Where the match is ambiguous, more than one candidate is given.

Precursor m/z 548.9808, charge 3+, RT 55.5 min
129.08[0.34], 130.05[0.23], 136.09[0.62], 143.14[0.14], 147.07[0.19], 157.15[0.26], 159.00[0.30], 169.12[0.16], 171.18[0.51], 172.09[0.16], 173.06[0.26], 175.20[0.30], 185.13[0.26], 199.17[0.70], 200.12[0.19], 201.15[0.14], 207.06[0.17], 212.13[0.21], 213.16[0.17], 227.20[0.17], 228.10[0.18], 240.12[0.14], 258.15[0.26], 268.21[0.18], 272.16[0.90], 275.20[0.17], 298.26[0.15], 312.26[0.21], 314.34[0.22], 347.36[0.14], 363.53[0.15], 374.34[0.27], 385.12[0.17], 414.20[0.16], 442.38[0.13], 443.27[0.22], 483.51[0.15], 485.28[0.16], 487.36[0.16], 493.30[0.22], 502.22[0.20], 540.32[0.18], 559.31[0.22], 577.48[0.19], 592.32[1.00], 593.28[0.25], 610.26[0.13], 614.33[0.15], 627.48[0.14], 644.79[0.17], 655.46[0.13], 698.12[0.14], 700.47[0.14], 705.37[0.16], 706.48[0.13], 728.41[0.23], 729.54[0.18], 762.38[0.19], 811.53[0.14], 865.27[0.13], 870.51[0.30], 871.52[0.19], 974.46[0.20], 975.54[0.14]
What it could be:
- VVLVTAAAGTGIGSTTAR - 0.90
Modified residues: none
Chemical formula: C70H125N21O24
Calculated mass: 1643.9206 Da
Error: -0.0 ppm
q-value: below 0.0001
Protein: Short-chain dehydrogenase/reductase SDR (MSMEI_5851, I7GFZ0)
Organism: Mycolicibacterium smegmatis
Measured neutral mass: 1643.921 Da
Marked peaks:
129.08[0.34] "n/a", 130.05[0.23] "n/a", 136.09[0.62] "n/a", 143.14[0.14] "n/a", 147.07[0.19] "n/a", 157.15[0.26] "n/a", 159.00[0.30] "n/a", 169.12[0.16] "n/a", 171.18[0.51] "a2", 172.09[0.16] "n/a", 173.06[0.26] "n/a", 175.20[0.30] "y1", 185.13[0.26] "n/a", 199.17[0.70] "b2", 200.12[0.19] "n/a", 201.15[0.14] "n/a", 207.06[0.17] "n/a", 212.13[0.21] "n/a", 213.16[0.17] "n/a", 227.20[0.17] "n/a", 228.10[0.18] "n/a", 240.12[0.14] "n/a", 258.15[0.26] "n/a", 268.21[0.18] "n/a", 272.16[0.90] "n/a", 275.20[0.17] "n/a", 298.26[0.15] "n/a", 312.26[0.21] "b3", 314.34[0.22] "n/a", 347.36[0.14] "y3", 363.53[0.15] "n/a", 374.34[0.27] "n/a", 385.12[0.17] "n/a", 414.20[0.16] "n/a", 442.38[0.13] "b10++", 443.27[0.22] "n/a", 483.51[0.15] "n/a", 485.28[0.16] "n/a", 487.36[0.16] "n/a", 493.30[0.22] "n/a", 502.22[0.20] "n/a", 540.32[0.18] "n/a", 559.31[0.22] "n/a", 577.48[0.19] "n/a", 592.32[1.00] "y6", 593.28[0.25] "y6 iso1", 610.26[0.13] "n/a", 614.33[0.15] "n/a", 627.48[0.14] "n/a", 644.79[0.17] "n/a", 655.46[0.13] "n/a", 698.12[0.14] "n/a", 700.47[0.14] "b16++", 705.37[0.16] "y7", 706.48[0.13] "n/a", 728.41[0.23] "n/a", 729.54[0.18] "n/a", 762.38[0.19] "y8", 811.53[0.14] "n/a", 865.27[0.13] "n/a", 870.51[0.30] "n/a", 871.52[0.19] "n/a", 974.46[0.20] "n/a", 975.54[0.14] "n/a"

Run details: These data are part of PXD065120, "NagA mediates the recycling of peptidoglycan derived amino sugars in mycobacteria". The sample is from Mycolicibacterium smegmatis. Sample details: material: whole cells; medium: Middlebrook 7H9; time: mid-exponential phase (OD600 0.8); genotype: wild type. Digest: trypsin. Instrument | Orbitrap Fusion. Fragment m/z values are accurate only to about 0.5.